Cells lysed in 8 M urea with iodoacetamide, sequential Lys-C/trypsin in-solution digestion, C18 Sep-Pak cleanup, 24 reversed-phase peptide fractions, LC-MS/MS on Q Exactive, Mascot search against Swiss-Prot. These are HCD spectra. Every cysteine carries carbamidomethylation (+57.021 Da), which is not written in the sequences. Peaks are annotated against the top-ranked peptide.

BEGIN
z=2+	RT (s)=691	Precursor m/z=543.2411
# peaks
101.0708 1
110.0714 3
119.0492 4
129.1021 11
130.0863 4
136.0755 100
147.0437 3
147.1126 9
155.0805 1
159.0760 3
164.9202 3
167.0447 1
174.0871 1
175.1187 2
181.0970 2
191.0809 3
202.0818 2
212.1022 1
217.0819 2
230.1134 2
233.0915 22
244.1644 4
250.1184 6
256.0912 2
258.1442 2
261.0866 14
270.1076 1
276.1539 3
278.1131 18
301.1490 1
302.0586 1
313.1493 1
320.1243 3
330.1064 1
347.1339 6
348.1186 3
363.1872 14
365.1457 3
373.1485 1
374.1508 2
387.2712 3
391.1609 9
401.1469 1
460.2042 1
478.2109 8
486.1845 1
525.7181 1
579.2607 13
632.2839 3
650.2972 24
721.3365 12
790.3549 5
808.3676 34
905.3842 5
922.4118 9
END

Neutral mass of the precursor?
Result 1084.468 Da; calc: (m/z − 1.00728) × 2.

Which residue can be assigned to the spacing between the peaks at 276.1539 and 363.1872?
The gap is 87.0333, which matches serine (S), residue mass 87.0320.

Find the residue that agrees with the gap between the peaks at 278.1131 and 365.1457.
The residue mass of serine (S) is 87.0320, which matches the gap of 87.0326.

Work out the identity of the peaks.
y1+ +K at 147.11, y2+ +E at 276.15, y3+ +S at 363.19, y4+ +D at 478.21, y5+ +T at 579.26, y6+ +A at 650.30, y7+ +A at 721.34, y8+ +S at 808.37, y9+ +N at 922.41, b2+ +YN at 278.11, b3+ +S at 365.15, y1-H2O+ at 129.10, y1-NH3+ at 130.09, y2-H2O+ at 258.14, y4-H2O+ at 460.20, y6-H2O+ at 632.28, y8-H2O+ at 790.35, y9-NH3+ at 905.38, b2-NH3+ at 261.09, b3-H2O+ at 347.13, b3-NH3+ at 348.12, a2+ at 250.12, int. SA at 159.08, int. NS-CO at 174.09, int. NS at 202.08, int. SAA-H2O at 212.10, int. TD at 217.08, int. SAA at 230.11, immonium Y at 136.08

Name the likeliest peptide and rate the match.
YNSAATDSEK
How sure: 99%
Alternative assignments: n/a

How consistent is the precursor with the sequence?
m/z calculated: 543.2409. Resulting error: +0.3 ppm.

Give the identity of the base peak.
The peak at m/z 136.0755 comes from immonium Y, that is, the immonium ion of tyrosine.

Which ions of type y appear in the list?
y1, y2, y3, y4, y5, y6, y7, y8 and y9.